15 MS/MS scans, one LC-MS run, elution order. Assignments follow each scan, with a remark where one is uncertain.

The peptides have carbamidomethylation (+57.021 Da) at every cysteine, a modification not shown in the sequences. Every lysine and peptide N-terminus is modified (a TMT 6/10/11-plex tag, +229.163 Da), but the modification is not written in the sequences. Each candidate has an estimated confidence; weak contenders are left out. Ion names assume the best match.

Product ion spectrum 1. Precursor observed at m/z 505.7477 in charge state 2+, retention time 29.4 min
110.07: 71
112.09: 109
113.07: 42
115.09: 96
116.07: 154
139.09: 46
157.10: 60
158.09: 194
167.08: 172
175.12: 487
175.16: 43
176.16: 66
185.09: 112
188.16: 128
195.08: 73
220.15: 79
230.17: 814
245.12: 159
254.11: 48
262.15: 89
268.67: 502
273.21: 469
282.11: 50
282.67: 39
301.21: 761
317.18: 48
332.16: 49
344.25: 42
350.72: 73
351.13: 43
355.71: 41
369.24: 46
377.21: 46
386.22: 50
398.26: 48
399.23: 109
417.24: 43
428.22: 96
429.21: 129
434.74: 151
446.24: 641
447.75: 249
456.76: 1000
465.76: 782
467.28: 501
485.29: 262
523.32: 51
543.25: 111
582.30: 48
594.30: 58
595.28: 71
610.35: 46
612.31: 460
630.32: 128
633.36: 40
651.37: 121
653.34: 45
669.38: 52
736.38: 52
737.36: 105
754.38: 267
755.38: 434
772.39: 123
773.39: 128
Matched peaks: y1 (175.12), y2 (262.15), y4 (446.24), b1 (301.21), b2 (398.26), y1-NH3 (158.09), y2-NH3 (245.12), y3-NH3 (332.16), y4-H2O (428.22), y4-NH3 (429.21), y6-H3PO4 (612.31), b3-H3PO4 (467.28), b5-H3PO4 (651.37), a1 (273.21), prec-H3PO4^2+ (456.76), int PS-CO (157.10), int PS-H2O (167.08), int PS (185.09), imm R-NH3 (112.09), cleaved tag (230.17)
Ranked matches:
1) APS[+79.9663]PSSR - 0.99
Intensity explained: 56%; Bonds covered: 5 of 6

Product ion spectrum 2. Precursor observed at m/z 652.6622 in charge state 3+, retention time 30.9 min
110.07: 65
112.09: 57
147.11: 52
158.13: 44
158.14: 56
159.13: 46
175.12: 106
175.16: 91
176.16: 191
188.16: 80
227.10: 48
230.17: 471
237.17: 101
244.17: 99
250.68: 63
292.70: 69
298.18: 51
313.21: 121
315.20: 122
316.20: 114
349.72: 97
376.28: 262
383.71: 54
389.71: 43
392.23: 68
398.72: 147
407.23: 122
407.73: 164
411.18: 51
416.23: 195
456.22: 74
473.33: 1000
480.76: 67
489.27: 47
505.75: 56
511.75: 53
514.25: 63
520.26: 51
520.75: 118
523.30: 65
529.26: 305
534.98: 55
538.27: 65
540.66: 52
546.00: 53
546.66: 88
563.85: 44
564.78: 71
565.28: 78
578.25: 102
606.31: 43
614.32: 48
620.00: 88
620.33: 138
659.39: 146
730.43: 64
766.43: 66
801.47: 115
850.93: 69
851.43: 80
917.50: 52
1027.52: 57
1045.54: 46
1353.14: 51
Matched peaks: y1 (376.28), y2 (473.33), y2^2+ (237.17), y4 (659.39), y5 (730.43), y6 (801.47), y8 (1045.54), b3^2+ (315.20), b5^2+ (456.22), b7^2+ (578.25), y8-H2O (1027.52), b4-H3PO4^2+ (349.72), b5-H3PO4^2+ (407.23), b7-H3PO4^2+ (529.26), b8-H3PO4^2+ (564.78), prec-H3PO4^3+ (620.00), int EP (227.10), imm R-NH3 (112.09), cleaved tag (230.17), b8-H3PO4^2+ 13C (565.28), prec-H3PO4^3+ 13C (620.33)
Ranked matches:
1) RRSS[+79.9663]DEDAAGEPK - 0.70
2) RRS[+79.9663]SDEDAAGEPK - 0.20
Positional isomers that this scan does not fully resolve.

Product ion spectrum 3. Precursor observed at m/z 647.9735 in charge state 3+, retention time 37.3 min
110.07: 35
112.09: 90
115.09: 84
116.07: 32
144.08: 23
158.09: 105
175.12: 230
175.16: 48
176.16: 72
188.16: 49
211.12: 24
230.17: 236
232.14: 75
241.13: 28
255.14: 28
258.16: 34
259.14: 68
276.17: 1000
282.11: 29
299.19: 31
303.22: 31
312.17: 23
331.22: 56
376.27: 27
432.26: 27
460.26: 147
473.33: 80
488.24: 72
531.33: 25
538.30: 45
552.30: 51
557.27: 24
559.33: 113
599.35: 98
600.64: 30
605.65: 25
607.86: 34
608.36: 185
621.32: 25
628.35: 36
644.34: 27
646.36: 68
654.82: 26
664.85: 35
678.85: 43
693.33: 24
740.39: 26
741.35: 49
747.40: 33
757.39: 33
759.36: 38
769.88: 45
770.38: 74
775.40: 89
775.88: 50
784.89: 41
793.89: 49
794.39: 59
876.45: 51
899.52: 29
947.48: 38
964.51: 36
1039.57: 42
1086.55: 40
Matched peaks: y1 (175.12), y2 (276.17), y4 (488.24), b1 (331.22), b2 (460.26), b3 (559.33), b4 (646.36), b5 (775.40), b6 (876.45), b7 (947.48), b8^2+ (552.30), b10^2+ (644.34), y1-NH3 (158.09), y2-H2O (258.16), y2-NH3 (259.14), y5-H3PO4 (557.27), y7-H3PO4 (741.35), b4-H2O (628.35), b5-H2O (757.39), b8-NH3 (1086.55), b11-H3PO4^2+ (678.85), b13-H3PO4^2+ (784.89), a1 (303.22), a2 (432.26), a3 (531.33), a5 (747.40), imm R-NH3 (112.09), cleaved tag (230.17)
Ranked matches:
1) TEVSETARPSS[+79.9663]PDTR - 0.95
Intensity explained: 63%; Bonds covered: 12 of 14; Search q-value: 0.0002

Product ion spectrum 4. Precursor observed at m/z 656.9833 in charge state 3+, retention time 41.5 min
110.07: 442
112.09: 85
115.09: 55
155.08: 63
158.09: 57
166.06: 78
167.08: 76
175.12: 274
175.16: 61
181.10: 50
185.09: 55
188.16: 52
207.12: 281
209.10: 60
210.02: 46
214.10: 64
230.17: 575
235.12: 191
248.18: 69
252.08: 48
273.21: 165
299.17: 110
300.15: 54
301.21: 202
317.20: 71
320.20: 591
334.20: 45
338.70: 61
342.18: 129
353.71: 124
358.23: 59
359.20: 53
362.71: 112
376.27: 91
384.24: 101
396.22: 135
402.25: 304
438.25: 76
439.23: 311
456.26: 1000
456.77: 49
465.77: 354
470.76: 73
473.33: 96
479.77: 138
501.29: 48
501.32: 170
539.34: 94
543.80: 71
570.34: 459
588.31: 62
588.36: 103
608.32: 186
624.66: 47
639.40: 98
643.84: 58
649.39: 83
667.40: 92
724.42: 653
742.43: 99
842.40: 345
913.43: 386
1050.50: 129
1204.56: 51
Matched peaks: y1 (175.12), y3 (359.20), y4 (456.26), y8 (842.40), y9 (913.43), y10 (1050.50), y12 (1204.56), b1 (301.21), b2 (402.25), b3 (501.32), y1-NH3 (158.09), y3-NH3 (342.18), y4-H2O (438.25), y4-NH3 (439.23), b2-H2O (384.24), b4-H3PO4 (570.34), b5-H3PO4 (667.40), b6-H3PO4 (724.42), b8-H3PO4^2+ (479.77), b10-H3PO4^2+ (543.80), b11-H3PO4^2+ (608.32), b12-H3PO4^2+ (643.84), a1 (273.21), a3 (473.33), int PG (155.08), int PS-H2O (167.08), int PS (185.09), int PH-CO (207.12), int HA (209.10), int PH (235.12), imm H (110.07), imm R-NH3 (112.09), cleaved tag (230.17)
Ranked matches:
1) ATVS[+79.9663]PGPHAGEAEPPSR - 0.99
Intensity explained: 70%; Bonds covered: 10 of 16; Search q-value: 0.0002

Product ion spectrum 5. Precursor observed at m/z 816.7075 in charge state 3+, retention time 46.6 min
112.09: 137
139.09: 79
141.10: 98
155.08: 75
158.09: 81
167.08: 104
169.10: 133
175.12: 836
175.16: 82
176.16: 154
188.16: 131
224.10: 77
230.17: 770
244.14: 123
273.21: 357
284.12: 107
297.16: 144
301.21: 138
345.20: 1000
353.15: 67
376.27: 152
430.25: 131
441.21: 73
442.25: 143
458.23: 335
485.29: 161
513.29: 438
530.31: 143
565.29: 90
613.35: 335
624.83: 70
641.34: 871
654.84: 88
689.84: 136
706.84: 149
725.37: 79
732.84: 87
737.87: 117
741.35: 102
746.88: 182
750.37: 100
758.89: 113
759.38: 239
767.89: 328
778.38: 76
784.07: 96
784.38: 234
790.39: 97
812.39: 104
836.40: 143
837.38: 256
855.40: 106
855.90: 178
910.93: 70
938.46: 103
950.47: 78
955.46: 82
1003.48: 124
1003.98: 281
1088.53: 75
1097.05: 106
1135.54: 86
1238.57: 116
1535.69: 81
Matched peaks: y1 (175.12), y4 (458.23), y11^2+ (565.29), y14^2+ (706.84), b1 (345.20), b2 (442.25), b3 (513.29), b4 (641.34), y1-NH3 (158.09), y4-NH3 (441.21), y7-NH3 (725.37), y8-NH3 (812.39), y15-H3PO4^2+ (741.35), y17-H3PO4^2+ (855.40), y20-H3PO4^2+ (1003.48), b7-H3PO4 (938.46), a3 (485.29), a4 (613.35), int PA-CO (141.10), int PG (155.08), int PA (169.10), int PGE (284.12), int PAQ (297.16), imm R-NH3 (112.09), cleaved tag (230.17), y17-H3PO4^2+ 13C (855.90), y20-H3PO4^2+ 13C (1003.98)
Ranked matches:
1) DPAQPMS[+79.9663]PGEATQSGARPADR - 0.90
Intensity explained: 60%; Bonds covered: 8 of 20; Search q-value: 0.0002

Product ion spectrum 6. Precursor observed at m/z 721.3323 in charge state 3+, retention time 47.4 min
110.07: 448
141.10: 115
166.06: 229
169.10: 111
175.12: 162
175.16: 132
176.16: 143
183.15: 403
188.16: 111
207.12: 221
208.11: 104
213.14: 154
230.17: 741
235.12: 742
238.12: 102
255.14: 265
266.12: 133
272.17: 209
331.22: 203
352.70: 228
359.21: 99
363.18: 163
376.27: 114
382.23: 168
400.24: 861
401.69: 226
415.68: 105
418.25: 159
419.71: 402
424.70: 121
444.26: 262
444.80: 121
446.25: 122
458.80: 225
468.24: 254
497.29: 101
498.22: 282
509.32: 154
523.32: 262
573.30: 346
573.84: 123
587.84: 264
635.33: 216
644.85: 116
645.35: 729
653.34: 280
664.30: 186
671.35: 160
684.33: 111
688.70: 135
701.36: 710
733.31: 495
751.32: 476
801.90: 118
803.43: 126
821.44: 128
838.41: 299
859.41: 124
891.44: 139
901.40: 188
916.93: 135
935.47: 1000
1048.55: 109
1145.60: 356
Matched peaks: y1 (175.12), y2 (272.17), y4 (444.26), y5 (573.30), y6 (701.36), y7 (838.41), y7^2+ (419.71), y8 (935.47), y8^2+ (468.24), y9 (1048.55), y10 (1145.60), b1 (331.22), b2 (498.22), y2-NH3 (255.14), y6-NH3 (684.33), b2-H3PO4 (400.24), b3-H3PO4 (497.29), b5-H3PO4 (751.32), int PA-CO (141.10), int PA (169.10), int PH-CO (207.12), int PH (235.12), int HQ (266.12), int PHQ (363.18), imm H (110.07), cleaved tag (230.17)
Ranked matches:
1) TS[+79.9663]PSS[+79.9663]PAPLPHQEATPR - 0.55
2) TS[+79.9663]PS[+79.9663]SPAPLPHQEATPR - 0.30
3) TSPS[+79.9663]S[+79.9663]PAPLPHQEATPR - 0.10
Positional isomers that this scan does not fully resolve.

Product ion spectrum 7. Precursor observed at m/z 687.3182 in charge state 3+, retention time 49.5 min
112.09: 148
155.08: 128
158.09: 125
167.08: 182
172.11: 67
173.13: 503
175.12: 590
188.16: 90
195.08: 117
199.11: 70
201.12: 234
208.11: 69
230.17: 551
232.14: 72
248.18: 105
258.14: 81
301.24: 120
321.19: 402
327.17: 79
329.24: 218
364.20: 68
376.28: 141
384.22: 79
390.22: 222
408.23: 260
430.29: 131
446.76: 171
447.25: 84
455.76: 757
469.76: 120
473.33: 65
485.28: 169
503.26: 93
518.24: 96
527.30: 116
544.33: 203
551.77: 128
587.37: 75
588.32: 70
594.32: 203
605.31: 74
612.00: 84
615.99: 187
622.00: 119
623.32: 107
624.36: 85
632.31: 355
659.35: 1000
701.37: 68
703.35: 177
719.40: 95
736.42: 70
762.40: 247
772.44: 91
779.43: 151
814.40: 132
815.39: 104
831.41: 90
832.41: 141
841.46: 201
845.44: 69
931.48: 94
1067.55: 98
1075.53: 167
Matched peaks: y1 (175.12), y6^2+ (321.19), b1 (329.24), b2 (430.29), b3 (544.33), b4 (659.35), b5 (772.44), y1-NH3 (158.09), y6-NH3 (624.36), b3-NH3 (527.30), b6-H3PO4 (841.46), b8-H3PO4 (1067.55), a1 (301.24), imm R-NH3 (112.09), cleaved tag (230.17)
Ranked matches:
1) VTNDIS[+79.9663]PESS[+79.9663]PGVGRR - 0.80
2) VTNDIS[+79.9663]PES[+79.9663]SPGVGRR - 0.15
Positional isomers that this scan does not fully resolve.

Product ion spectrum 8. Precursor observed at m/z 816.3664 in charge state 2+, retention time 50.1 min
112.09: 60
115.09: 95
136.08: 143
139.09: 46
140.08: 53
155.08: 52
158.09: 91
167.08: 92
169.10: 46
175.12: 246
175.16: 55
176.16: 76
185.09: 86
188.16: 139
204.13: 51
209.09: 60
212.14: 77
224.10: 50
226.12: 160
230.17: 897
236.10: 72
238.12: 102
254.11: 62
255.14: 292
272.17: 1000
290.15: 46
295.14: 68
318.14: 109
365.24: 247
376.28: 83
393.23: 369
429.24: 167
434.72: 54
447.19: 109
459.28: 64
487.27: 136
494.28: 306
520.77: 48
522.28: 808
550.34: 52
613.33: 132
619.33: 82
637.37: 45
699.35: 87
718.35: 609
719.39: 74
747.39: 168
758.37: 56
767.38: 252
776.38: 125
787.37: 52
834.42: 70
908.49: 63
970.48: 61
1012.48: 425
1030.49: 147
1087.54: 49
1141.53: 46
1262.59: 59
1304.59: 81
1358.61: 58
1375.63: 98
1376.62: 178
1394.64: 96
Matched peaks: y1 (175.12), y2 (272.17), y6 (718.35), b1 (393.23), b2 (522.28), b3 (619.33), b4 (747.39), y1-NH3 (158.09), y2-NH3 (255.14), y7-H3PO4 (787.37), y9-H3PO4 (1012.48), y10-H3PO4 (1141.53), b7-H3PO4 (970.48), b9-H3PO4 (1262.59), a1 (365.24), a2 (494.28), a4 (719.39), prec-H3PO4^2+ (767.38), int PG (155.08), int PQ (226.12), int PGY (318.14), int PGYE (447.19), imm R-NH3 (112.09), imm Y (136.08), cleaved tag (230.17)
Ranked matches:
1) YEPQS[+79.9663]PGYEPR - 0.99
Intensity explained: 68%; Bonds covered: 7 of 10

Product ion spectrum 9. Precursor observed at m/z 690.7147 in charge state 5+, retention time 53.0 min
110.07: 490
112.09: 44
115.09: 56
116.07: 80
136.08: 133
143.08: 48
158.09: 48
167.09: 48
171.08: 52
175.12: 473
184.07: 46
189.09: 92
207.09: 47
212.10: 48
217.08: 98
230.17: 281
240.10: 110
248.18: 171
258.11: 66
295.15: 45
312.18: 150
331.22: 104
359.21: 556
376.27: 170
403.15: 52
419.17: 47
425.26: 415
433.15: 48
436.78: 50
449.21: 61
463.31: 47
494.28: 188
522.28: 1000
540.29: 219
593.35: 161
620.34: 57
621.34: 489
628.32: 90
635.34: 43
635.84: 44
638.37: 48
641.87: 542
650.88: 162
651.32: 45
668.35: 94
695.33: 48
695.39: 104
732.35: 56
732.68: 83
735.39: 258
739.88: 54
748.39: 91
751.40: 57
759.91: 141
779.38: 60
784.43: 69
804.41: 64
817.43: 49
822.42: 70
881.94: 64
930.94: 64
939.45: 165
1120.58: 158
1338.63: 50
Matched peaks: y1 (175.12), y2 (312.18), y3 (425.26), y4 (540.29), y5 (668.35), y9 (1120.58), y11^2+ (695.39), y12^2+ (759.91), y13^2+ (817.43), y14^2+ (881.94), y15^2+ (939.45), b1 (359.21), b2 (522.28), b3 (621.34), b4 (735.39), b5 (822.42), y1-NH3 (158.09), y2-NH3 (295.15), y5-NH3 (651.32), y6-NH3 (779.38), y12-NH3^2+ (751.40), y15-NH3^2+ (930.94), b5-H2O (804.41), a1 (331.22), a2 (494.28), a3 (593.35), int ST-H2O (171.08), int ST (189.09), int ES (217.08), imm H (110.07), imm R-NH3 (112.09), imm Y (136.08), cleaved tag (230.17)
Ranked matches:
1) EYVNSTS[+79.9663]EESHDEDEIRPVQQQDLHR - 0.40
2) EYVNSTSEES[+79.9663]HDEDEIRPVQQQDLHR - 0.25
3) EYVNST[+79.9663]SEESHDEDEIRPVQQQDLHR - 0.25
Positional isomers that this scan does not fully resolve.

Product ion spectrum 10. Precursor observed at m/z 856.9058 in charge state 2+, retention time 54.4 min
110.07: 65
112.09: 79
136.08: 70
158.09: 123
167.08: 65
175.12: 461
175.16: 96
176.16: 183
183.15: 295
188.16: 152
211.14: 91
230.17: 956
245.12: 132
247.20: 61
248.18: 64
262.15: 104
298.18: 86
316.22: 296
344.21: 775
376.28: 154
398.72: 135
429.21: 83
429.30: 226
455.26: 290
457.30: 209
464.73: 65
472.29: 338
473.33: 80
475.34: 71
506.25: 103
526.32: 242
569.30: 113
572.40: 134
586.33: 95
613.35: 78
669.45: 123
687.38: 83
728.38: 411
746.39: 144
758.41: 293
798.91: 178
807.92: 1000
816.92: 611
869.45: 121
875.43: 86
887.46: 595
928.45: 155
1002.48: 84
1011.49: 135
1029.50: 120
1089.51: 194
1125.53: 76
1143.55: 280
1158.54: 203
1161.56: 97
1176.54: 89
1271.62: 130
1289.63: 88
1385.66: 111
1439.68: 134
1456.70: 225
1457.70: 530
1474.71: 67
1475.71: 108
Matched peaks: y1 (175.12), y2 (262.15), y4 (472.29), y5 (586.33), y6 (687.38), y7 (758.41), y8 (887.46), y9 (1002.48), y10 (1089.51), b1 (344.21), b2 (457.30), y1-NH3 (158.09), y2-NH3 (245.12), y4-NH3 (455.26), y5-NH3 (569.30), y8-H2O (869.45), y11-H3PO4 (1158.54), y12-H3PO4 (1271.62), b3-H3PO4 (526.32), b4-H3PO4 (613.35), b5-H3PO4 (728.38), b7-H3PO4 (928.45), b8-H3PO4 (1029.50), b9-H3PO4 (1143.55), a1 (316.22), a2 (429.30), prec-H3PO4^2+ (807.92), int PI-CO (183.15), int PI (211.14), int PIS (298.18), imm R-NH3 (112.09), cleaved tag (230.17)
Ranked matches:
1) NLS[+79.9663]SDEATNPISR - 0.98
Intensity explained: 66%; Bonds covered: 11 of 12; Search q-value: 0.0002

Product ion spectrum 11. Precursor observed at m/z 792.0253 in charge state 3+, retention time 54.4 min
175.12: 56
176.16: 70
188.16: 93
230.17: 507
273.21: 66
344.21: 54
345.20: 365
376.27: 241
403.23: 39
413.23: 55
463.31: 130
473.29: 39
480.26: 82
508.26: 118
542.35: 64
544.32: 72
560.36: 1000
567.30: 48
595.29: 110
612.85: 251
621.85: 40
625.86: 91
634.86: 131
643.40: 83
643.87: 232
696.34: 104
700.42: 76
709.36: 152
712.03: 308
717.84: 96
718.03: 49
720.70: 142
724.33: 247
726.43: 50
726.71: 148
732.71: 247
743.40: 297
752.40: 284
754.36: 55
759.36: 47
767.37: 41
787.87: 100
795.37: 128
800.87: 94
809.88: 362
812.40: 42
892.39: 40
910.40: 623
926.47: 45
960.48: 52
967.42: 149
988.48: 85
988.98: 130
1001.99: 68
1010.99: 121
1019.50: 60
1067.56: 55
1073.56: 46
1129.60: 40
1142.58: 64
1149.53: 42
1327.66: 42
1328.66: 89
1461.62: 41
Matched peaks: y1 (376.27), y2 (463.31), y3 (560.36), b1 (345.20), b2 (508.26), b3 (595.29), b4 (724.33), b5 (795.37), b6 (910.40), b7 (967.42), y3-H2O (542.35), y4-H3PO4 (643.40), b6-H2O (892.39), b9-H3PO4 (1149.53), b11-H3PO4^2+ (717.84), a2 (480.26), a3 (567.30), a4 (696.34), a5 (767.37), prec-H3PO4^3+ (759.36), cleaved tag (230.17)
Ranked matches:
1) DYSEADGLS[+79.9663]ERTT[+79.9663]PSK - 0.75
2) DYSEADGLSERT[+79.9663]T[+79.9663]PSK - 0.20
3) DYSEADGLS[+79.9663]ERT[+79.9663]TPSK - 0.05
Positional isomers that this scan does not fully resolve.

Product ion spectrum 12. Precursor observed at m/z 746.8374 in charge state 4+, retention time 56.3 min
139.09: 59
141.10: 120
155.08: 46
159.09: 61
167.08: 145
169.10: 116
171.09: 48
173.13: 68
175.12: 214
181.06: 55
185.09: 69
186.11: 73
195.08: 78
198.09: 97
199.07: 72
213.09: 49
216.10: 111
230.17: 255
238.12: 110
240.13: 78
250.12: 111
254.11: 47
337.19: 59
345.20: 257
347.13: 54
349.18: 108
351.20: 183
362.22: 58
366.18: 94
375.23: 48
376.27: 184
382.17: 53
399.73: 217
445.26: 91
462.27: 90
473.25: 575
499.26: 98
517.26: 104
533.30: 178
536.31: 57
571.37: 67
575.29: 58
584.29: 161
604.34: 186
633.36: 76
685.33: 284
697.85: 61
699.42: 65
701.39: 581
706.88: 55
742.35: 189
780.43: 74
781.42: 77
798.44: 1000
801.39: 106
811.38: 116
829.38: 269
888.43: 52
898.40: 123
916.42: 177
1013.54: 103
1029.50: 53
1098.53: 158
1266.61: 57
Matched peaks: y1 (175.12), y3 (375.23), y4 (462.27), y5 (533.30), y6 (604.34), y7 (701.39), y7^2+ (351.20), y8 (798.44), y8^2+ (399.73), y10 (1013.54), b1 (345.20), b2 (473.25), b4 (685.33), b5 (742.35), b6 (829.38), b7 (916.42), b8 (1029.50), y8-H2O (780.43), y8-NH3 (781.42), y14-H3PO4^2+ (697.85), b6-H2O (811.38), b7-H2O (898.40), b9-H3PO4 (1098.53), b11-H3PO4 (1266.61), a2 (445.26), a6 (801.39), a7 (888.43), int PA-CO (141.10), int PS-H2O (167.08), int PA (169.10), int PS (185.09), int SQ-H2O (198.09), int PD (213.09), int SQ (216.10), int PAA (240.13), int PPAA (337.19), cleaved tag (230.17)
Ranked matches:
1) DQPDGSSLS[+79.9663]PAQS[+79.9663]PSQSQPPAASSLR - 0.80
2) DQPDGSSLS[+79.9663]PAQSPS[+79.9663]QSQPPAASSLR - 0.15
Positional isomers that this scan does not fully resolve.

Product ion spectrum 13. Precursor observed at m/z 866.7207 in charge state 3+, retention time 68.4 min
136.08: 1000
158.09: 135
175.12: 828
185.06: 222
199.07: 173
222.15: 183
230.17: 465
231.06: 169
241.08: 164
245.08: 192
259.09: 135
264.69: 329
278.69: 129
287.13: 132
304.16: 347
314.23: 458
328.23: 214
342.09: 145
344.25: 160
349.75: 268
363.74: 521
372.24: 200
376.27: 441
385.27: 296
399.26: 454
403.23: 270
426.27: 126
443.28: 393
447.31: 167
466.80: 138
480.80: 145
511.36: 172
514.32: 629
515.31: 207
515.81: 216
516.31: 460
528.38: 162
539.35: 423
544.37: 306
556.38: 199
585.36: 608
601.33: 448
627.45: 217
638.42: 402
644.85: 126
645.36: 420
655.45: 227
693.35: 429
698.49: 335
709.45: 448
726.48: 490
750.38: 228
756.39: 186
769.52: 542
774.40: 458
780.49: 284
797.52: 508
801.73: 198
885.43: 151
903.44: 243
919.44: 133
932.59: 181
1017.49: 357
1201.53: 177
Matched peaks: y1 (175.12), y2 (304.16), y3 (403.23), y4 (516.31), y5 (645.36), y6 (774.40), y7 (903.44), y8 (1017.49), b2^2+ (222.15), b3 (556.38), b3^2+ (278.69), b4 (655.45), b4^2+ (328.23), b5 (726.48), b5^2+ (363.74), b6 (797.52), b6^2+ (399.26), b7^2+ (480.80), y1-NH3 (158.09), y2-NH3 (287.13), y6-H2O (756.39), y7-H2O (885.43), y10-H3PO4 (1201.53), b2-NH3 (426.27), b3-NH3 (539.35), b4-NH3 (638.42), b5-NH3 (709.45), b6-NH3 (780.49), b8-H3PO4^2+ (515.31), b10-H3PO4^2+ (601.33), a3 (528.38), a4 (627.45), a5 (698.49), a6 (769.52), int EE-H2O (241.08), int EE (259.09), imm Y (136.08), cleaved tag (230.17), b8-H3PO4^2+ 13C (515.81)
Ranked matches:
1) RGLVAAYS[+79.9663]GDS[+79.9663]DNEEELVER - 0.90
Intensity explained: 65%; Bonds covered: 14 of 19; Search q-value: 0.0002

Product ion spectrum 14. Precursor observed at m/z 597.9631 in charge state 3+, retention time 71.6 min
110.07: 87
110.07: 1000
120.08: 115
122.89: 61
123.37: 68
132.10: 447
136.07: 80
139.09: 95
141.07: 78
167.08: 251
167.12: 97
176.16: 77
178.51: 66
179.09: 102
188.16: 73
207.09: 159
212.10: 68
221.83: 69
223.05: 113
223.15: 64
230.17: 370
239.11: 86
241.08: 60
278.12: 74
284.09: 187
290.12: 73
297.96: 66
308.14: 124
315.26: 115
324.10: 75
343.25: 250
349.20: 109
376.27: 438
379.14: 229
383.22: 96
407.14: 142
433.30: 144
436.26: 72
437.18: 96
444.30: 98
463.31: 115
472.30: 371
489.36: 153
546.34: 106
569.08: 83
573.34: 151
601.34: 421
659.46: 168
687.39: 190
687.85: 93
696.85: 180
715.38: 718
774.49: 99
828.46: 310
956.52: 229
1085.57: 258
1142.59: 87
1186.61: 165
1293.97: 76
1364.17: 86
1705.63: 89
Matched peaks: y1 (132.10), b1 (343.25), b2 (472.30), b3 (601.34), b4 (715.38), b5 (828.46), b6 (956.52), b7 (1085.57), b8 (1186.61), b10-H3PO4^2+ (696.85), a1 (315.26), a2 (444.30), a3 (573.34), a4 (687.39), int TH (239.11), imm H (110.07), cleaved tag (230.17)
Ranked matches:
1) LEENLQETHS[+79.9663]AVL - 0.95
Intensity explained: 52%; Bonds covered: 9 of 12; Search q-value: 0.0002

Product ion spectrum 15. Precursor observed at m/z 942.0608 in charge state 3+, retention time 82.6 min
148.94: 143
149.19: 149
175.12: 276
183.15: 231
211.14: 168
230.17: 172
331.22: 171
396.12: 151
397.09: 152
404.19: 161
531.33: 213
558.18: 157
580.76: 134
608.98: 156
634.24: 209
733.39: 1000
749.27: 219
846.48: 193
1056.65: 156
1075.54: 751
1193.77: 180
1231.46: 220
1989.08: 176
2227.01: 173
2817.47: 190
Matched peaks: y1 (175.12), y3 (404.19), y5 (634.24), y6 (749.27), b1 (331.22), b3 (531.33), b5 (733.39), b6 (846.48), b8 (1075.54), int PI-CO (183.15), int PI (211.14), cleaved tag (230.17)
Ranked matches:
1) TSLSDLNDPIILS[+79.9663]S[+79.9663]DDDDDNDR - 0.90
Intensity explained: 64%; Bonds covered: 9 of 21; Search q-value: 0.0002

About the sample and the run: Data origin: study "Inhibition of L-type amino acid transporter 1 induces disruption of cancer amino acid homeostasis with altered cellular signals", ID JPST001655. The sample was prepared from Homo sapiens. Proteins were subjected to digestion with trypsin. Analysis was carried out on Q Exactive.